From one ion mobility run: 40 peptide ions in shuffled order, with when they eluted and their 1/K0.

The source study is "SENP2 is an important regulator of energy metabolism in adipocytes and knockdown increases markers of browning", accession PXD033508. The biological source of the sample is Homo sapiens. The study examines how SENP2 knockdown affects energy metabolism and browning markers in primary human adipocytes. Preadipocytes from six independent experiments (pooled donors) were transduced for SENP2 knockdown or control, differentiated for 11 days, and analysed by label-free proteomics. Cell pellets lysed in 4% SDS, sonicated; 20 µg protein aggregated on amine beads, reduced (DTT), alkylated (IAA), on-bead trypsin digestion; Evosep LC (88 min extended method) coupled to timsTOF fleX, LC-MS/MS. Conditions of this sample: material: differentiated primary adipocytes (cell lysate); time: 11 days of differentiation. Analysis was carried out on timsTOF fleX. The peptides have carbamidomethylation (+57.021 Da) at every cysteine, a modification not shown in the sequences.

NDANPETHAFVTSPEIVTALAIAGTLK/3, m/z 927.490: 79.3 min, 1/K0 1.172
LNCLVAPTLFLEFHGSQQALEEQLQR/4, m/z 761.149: 78.1 min, 1/K0 0.963
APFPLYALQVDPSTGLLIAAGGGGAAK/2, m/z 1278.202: 79.0 min, 1/K0 1.322
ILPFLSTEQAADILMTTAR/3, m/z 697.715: 79.7 min, 1/K0 0.925
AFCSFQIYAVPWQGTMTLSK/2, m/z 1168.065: 73.8 min, 1/K0 1.264
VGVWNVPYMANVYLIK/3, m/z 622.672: 77.4 min, 1/K0 0.865
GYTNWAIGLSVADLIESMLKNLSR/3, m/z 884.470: 81.7 min, 1/K0 1.035
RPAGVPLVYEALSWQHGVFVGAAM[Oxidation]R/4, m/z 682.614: 69.4 min, 1/K0 0.927
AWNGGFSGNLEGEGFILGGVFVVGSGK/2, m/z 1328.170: 79.6 min, 1/K0 1.319
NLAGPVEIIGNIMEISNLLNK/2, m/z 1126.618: 81.3 min, 1/K0 1.229
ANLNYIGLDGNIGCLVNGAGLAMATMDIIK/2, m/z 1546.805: 80.5 min, 1/K0 1.494
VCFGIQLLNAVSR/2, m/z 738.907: 68.5 min, 1/K0 0.987
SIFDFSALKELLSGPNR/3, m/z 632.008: 79.7 min, 1/K0 0.851
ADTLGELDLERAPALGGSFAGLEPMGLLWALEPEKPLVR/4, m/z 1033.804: 79.8 min, 1/K0 1.214
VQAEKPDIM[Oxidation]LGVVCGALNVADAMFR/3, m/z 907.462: 79.4 min, 1/K0 1.011
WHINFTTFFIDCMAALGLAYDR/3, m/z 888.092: 80.6 min, 1/K0 0.958
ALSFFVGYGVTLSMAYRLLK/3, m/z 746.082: 80.1 min, 1/K0 1.000
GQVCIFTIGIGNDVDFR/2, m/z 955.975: 66.9 min, 1/K0 1.096
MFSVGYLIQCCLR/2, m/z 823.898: 74.5 min, 1/K0 1.034
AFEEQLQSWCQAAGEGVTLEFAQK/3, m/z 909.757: 70.8 min, 1/K0 1.080
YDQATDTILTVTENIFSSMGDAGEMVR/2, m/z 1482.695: 81.1 min, 1/K0 1.422
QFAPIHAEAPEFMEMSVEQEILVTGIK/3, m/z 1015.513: 78.3 min, 1/K0 1.072
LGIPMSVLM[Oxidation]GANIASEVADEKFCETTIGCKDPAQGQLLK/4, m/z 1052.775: 75.2 min, 1/K0 1.105
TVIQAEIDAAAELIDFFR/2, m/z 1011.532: 81.5 min, 1/K0 1.165
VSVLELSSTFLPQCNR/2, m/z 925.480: 67.3 min, 1/K0 1.088
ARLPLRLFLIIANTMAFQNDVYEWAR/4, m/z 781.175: 80.2 min, 1/K0 0.901
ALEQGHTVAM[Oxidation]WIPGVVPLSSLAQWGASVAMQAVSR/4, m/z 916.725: 80.7 min, 1/K0 0.964
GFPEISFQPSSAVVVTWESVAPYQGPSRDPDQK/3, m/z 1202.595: 76.1 min, 1/K0 1.068
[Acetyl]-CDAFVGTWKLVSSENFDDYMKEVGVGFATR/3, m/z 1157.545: 79.7 min, 1/K0 1.194
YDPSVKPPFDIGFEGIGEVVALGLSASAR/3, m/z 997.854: 80.4 min, 1/K0 1.010
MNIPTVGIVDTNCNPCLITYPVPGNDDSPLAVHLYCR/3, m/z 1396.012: 70.1 min, 1/K0 1.158
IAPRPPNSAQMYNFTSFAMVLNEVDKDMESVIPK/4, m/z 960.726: 80.2 min, 1/K0 1.120
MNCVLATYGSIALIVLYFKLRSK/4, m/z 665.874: 80.2 min, 1/K0 0.885
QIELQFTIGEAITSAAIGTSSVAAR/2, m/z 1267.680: 79.7 min, 1/K0 1.332
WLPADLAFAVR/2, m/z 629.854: 68.0 min, 1/K0 0.914
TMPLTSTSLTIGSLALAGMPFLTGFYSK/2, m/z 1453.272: 80.9 min, 1/K0 1.418
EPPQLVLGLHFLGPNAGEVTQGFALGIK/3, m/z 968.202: 78.7 min, 1/K0 1.036
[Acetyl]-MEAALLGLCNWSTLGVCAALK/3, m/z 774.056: 81.3 min, 1/K0 0.988
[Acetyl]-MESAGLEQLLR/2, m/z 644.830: 69.9 min, 1/K0 0.973
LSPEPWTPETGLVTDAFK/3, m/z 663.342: 63.0 min, 1/K0 0.891